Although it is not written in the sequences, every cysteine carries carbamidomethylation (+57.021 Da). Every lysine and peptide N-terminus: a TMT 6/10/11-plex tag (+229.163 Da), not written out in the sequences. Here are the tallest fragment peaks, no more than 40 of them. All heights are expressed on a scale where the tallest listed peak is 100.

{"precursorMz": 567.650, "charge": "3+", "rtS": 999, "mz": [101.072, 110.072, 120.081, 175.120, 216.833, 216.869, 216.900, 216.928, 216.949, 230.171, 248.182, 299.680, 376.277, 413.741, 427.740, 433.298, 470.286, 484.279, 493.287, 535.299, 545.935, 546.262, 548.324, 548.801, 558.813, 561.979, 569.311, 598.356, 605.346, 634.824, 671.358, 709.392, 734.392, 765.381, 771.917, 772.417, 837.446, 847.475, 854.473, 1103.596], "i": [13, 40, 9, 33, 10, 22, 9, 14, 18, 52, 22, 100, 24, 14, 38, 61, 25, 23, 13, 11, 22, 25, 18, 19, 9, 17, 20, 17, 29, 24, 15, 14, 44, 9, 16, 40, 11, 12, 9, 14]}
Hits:
1) RPDQQLQ[Deamidated]GDGK - 99%
Modifications: deamidation on Q7 | Explained intensity: 58% | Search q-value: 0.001 | Species: Rattus norvegicus | Order not shown by the fragments: R1-D3
Fragment ions: 101.07 (Imm-Q) | 230.17 (intact tag) | 299.68 (b3++) | 376.28 (y1) | 427.74 (b5++) | 433.30 (y2) | 484.28 (b6++) | 548.32 (y3) | 548.80 (b7++) | 561.98 (parent-NH3+++) | 598.36 (b3) | 605.35 (y4) | 634.82 (b9++) | 709.39 (b4-NH3) | 734.39 (y5) | 837.45 (b5-NH3) | 847.48 (y6) | 854.47 (b5) | 1103.60 (y8)

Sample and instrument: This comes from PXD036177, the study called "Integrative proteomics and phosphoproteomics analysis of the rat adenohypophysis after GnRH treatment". Sample origin: Rattus norvegicus. Digest: trypsin. The peptide ions were fragmented by HCD; the mass spectrometer was Q Exactive HF.